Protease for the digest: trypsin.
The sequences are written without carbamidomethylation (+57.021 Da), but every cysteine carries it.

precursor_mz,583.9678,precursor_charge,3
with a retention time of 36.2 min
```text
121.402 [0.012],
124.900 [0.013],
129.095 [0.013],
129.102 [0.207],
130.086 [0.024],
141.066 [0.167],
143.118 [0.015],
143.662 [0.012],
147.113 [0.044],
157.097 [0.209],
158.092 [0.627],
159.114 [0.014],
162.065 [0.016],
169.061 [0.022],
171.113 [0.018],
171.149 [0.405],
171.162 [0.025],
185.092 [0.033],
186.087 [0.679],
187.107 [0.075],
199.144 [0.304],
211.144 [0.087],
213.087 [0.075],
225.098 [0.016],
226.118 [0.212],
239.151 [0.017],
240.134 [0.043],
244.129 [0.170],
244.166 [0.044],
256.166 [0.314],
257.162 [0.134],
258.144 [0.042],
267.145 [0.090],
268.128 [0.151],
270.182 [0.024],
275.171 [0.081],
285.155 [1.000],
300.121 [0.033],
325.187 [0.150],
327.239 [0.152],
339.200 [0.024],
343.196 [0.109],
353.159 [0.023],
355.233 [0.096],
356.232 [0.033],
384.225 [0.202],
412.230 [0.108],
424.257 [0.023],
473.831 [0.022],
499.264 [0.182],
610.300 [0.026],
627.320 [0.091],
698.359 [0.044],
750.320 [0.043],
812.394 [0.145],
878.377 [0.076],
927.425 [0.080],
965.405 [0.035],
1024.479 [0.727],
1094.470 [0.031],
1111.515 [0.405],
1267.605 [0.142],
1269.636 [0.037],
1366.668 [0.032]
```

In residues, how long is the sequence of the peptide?
A total of 17 residues.

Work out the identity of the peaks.
147.113 is y_1; 275.171 is y_2; 412.230 is y_3; 499.264 is y_4; 627.320 is y_5; 698.359 is y_6; 812.394 is y_7; 927.425 is y_8; 1024.479 is y_9; 1111.515 is y_10; 1267.605 is y_12; 1366.668 is y_13; 186.087 is b_2; 285.155 is b_3; 384.225 is b_4; 129.102 is y_1-H2O; 130.086 is y_1-NH3; 258.144 is y_2-NH3; 610.300 is y_5-NH3; 169.061 is b_2-NH3; 267.145 is b_3-H2O; 268.128 is b_3-NH3; 158.092 is a_2; 257.162 is a_3; 356.232 is a_4; 143.118 is internal AV-CO; 157.097 is internal VG; 159.114 is internal VS-CO; 171.113 is internal AV; 171.149 is internal VV-CO; 185.092 is internal SP; 187.107 is internal VS; 199.144 is internal VV; 213.087 is internal PD; 225.098 is internal SH; 226.118 is internal GVS-H2O; 244.129 is internal GVS; 256.166 is internal VVG; 270.182 is internal AVV; 300.121 is internal SPD; 343.196 is internal VGVS; 353.159 is internal QSH; 355.233 is internal VVVG

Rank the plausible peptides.
NAVVVGVSPDNAQSHQK
Assignment confidence: 0.99

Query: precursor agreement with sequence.
Taking 583.9675 as the calculated m/z, the error equals +0.6 ppm.

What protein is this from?
Putative peroxiredoxin bcp (bcp, A0ABD7CAH1, Helicobacter pylori), residues 64 to 80; it is shared, with other genes numbering 11.